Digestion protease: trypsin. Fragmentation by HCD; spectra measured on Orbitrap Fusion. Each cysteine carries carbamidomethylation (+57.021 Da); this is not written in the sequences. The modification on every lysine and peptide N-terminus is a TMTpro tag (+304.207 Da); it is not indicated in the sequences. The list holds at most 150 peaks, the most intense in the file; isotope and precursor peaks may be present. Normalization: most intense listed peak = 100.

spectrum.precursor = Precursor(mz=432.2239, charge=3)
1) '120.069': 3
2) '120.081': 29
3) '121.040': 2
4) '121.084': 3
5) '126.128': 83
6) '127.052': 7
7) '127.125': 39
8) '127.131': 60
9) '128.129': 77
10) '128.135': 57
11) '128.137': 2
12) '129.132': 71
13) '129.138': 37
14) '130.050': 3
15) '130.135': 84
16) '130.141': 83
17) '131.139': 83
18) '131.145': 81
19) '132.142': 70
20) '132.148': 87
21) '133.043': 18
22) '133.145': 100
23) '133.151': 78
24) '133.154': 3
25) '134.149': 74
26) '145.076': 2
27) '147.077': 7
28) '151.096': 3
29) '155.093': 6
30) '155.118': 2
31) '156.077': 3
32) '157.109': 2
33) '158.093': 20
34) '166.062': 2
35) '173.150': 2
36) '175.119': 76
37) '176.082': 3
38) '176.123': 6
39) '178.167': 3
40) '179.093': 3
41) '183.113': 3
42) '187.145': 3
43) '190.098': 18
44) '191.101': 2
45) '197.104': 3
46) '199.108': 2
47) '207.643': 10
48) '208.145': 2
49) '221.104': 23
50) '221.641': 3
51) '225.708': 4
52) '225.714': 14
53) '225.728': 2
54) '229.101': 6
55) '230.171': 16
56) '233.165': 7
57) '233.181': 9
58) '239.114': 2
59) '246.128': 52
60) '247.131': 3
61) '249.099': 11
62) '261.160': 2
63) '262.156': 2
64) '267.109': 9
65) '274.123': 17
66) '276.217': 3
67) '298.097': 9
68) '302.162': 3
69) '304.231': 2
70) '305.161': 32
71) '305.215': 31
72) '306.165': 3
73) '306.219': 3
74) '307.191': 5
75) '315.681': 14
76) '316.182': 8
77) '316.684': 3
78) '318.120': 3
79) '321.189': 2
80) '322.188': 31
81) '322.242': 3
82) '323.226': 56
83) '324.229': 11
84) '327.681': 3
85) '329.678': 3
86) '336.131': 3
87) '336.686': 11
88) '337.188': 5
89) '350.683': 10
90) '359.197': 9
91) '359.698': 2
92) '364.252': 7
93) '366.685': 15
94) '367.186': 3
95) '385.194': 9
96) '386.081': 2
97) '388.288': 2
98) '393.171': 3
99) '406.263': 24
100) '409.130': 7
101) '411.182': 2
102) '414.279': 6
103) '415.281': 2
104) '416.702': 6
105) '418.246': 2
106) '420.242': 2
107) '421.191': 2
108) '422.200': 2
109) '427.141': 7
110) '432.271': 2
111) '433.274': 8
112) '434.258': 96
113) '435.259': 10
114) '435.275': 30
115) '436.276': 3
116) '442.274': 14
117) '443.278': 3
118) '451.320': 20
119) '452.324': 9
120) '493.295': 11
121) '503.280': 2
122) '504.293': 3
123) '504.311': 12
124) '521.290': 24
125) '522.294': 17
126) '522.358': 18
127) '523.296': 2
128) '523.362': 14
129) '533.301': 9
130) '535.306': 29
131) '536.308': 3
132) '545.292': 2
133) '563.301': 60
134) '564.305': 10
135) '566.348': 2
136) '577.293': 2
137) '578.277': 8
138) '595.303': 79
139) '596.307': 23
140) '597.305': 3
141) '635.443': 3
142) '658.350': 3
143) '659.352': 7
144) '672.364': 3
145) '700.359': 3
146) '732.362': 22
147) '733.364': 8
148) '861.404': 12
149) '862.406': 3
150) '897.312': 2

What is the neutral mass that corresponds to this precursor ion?
1293.650 Da, which is the difference m/z − 1.00728 multiplied by 3.

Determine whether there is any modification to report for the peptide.
No.

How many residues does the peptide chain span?
A total of 7 residues.

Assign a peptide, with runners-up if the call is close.
EEHCIFR (prob. 99%)

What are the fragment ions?
120.081 → immonium F
121.084 → immonium F isotope
126.128 → tag reporter
127.125 → tag reporter
127.131 → tag reporter
128.129 → tag reporter
128.135 → tag reporter
128.137 → tag reporter
129.132 → tag reporter
129.138 → tag reporter
130.135 → tag reporter
130.141 → tag reporter
131.139 → tag reporter
131.145 → tag reporter
132.142 → tag reporter
132.148 → tag reporter
133.043 → immonium C(cam)
133.145 → tag reporter
133.151 → tag reporter
133.154 → tag reporter
134.149 → tag reporter
157.109 → y1-18
158.093 → y1-17
175.119 → y1
176.123 → y1 isotope
199.108 → y4^3
233.165 → internal IF-28
239.114 → internal EH-28
246.128 → internal CI-28
247.131 → internal CI-28 isotope
249.099 → internal EH-18
261.160 → internal IF
267.109 → internal EH
274.123 → internal CI
298.097 → internal HC
305.161 → y2-17
305.215 → whole tag
306.165 → y2-17 isotope
306.219 → whole tag isotope
322.188 → y2
350.683 → b3^2
366.685 → y5^2
367.186 → y5^2 isotope
406.263 → a1
409.130 → internal EHC-18
411.182 → internal HCI
418.246 → y3-17
421.191 → internal CIF
422.200 → y6-18^2
427.141 → internal EHC
434.258 → b1
435.259 → b1 isotope
435.275 → y3
436.276 → y3 isotope
535.306 → a2
536.308 → a2 isotope
545.292 → b2-18
563.301 → b2
564.305 → b2 isotope
577.293 → y4-18
578.277 → y4-17
595.303 → y4
596.307 → y4 isotope
597.305 → y4 2nd isotope
672.364 → a3
700.359 → b3
732.362 → y5
733.364 → y5 isotope
861.404 → y6
862.406 → y6 isotope